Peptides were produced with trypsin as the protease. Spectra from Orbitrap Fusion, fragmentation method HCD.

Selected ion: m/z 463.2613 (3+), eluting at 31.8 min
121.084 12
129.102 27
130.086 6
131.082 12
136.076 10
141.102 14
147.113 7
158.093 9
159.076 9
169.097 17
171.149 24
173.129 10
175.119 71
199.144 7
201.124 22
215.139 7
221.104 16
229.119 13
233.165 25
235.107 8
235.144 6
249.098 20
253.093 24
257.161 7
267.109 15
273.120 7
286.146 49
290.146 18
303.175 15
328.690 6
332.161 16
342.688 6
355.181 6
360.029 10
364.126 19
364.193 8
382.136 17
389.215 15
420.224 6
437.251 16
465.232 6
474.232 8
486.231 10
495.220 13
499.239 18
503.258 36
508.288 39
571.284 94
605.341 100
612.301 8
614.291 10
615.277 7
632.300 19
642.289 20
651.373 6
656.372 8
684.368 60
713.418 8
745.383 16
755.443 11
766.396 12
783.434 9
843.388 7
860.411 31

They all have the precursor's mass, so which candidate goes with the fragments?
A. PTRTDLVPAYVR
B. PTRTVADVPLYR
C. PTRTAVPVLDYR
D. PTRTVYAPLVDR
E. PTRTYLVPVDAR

Result: A, PTRTDLVPAYVR. Counting the matched b and y ions gives 10 for A, 1 for B, 1 for C, 3 for D and 3 for E.

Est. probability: 99%
Identified fragments:
m/z 175.119: y1
m/z 437.251: y3
m/z 508.288: y4
m/z 605.341: y5
m/z 303.175: y5²⁺
m/z 571.284: b5
m/z 286.146: b5²⁺
m/z 684.368: b6
m/z 342.688: b6²⁺
m/z 783.434: b7
m/z 158.093: y1-NH3
m/z 257.161: y2-NH3
m/z 420.224: y3-NH3
m/z 656.372: a6
m/z 755.443: a7
m/z 141.102: internal-PA-CO
m/z 169.097: internal-PA
m/z 201.124: internal-DL-CO
m/z 229.119: internal-DL
m/z 235.107: internal-AY
m/z 332.161: internal-PAY
m/z 474.232: internal-TRTD
m/z 136.076: Y immonium